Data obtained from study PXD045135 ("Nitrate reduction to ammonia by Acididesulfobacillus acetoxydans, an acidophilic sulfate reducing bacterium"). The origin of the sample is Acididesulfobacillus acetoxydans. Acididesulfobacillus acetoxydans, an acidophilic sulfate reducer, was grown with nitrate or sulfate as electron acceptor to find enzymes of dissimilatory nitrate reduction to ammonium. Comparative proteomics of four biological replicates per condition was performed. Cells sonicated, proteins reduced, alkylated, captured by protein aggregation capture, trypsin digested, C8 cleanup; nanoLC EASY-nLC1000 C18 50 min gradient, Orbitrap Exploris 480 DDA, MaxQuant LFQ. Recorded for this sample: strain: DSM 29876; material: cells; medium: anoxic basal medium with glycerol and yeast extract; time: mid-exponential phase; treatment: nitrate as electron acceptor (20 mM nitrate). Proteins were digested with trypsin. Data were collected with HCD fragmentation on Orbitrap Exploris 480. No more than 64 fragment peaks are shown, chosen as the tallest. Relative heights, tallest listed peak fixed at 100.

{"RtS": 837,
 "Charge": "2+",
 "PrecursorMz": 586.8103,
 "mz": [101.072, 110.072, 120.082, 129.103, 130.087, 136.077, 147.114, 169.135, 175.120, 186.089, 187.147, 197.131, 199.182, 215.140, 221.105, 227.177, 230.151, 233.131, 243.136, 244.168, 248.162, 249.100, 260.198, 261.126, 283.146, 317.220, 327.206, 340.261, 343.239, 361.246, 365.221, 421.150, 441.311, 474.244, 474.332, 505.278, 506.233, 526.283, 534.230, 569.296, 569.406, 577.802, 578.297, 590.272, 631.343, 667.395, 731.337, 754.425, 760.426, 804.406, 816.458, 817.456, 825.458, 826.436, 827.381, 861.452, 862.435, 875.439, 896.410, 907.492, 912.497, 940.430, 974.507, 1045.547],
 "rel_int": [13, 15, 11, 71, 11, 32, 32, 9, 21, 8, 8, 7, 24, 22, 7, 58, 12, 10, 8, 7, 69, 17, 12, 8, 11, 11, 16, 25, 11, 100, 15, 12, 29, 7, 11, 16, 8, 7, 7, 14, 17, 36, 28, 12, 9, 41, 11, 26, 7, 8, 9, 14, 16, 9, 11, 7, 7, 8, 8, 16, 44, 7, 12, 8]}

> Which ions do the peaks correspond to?
y1 175.120
y6 667.395
y7 754.425
y8 825.458
y9 912.497
y10++ 505.278
b2 261.126
b5 506.233
a2 233.131
precursor-H2O++ 577.802
precursor-NH3++ 578.297
immonium Y 136.077

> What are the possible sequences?
YPSASPALNPR (99%)

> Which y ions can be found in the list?
y1, y6, y7, y8, y9 and y10.